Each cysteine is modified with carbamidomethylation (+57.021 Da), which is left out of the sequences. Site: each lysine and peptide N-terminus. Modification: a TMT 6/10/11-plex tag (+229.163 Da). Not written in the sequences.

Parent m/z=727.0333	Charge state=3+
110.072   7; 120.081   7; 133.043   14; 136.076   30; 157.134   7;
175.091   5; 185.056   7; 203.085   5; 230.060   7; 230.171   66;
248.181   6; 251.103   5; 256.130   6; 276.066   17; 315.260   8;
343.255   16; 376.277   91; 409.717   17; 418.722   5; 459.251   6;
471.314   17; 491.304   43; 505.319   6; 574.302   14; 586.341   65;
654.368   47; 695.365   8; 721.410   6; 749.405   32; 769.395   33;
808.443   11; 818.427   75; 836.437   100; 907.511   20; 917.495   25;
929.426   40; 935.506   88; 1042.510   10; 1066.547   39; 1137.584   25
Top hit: IQN[Deamidated]YSVMAICDYDK
Probability correct: 98%
Modified residues: deamidation on N3
Formula: C90[13C]8H153N19[15N]2O30S2
Protein's organism: Mus musculus
Observed mass: 2178.078 Da
Order not fixed by the main ion series: none
Assignments:
- immonium C(cam), 133.043
- immonium Y, 136.076
- internal-MA-28, 175.091
- internal-MA, 203.085
- tag ion, 230.171
- internal-YS, 251.103
- internal-CD, 276.066
- a1, 315.260
- b1, 343.255
- y1, 376.277
- b2, 471.314
- y2, 491.304
- b3, 586.341
- y3, 654.368
- a4, 721.410
- b4, 749.405
- y4, 769.395
- a5, 808.443
- b5-18, 818.427
- b5, 836.437
- a6, 907.511
- b6-18, 917.495
- y5, 929.426
- b6, 935.506
- y6, 1042.510
- b7, 1066.547
- b8, 1137.584

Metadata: The sample material stems from Mus musculus. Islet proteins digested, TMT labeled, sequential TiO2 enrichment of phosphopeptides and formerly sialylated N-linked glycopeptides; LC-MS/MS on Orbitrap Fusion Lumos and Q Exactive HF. Sample details: strain: C57BL/6J; material: pancreatic islets.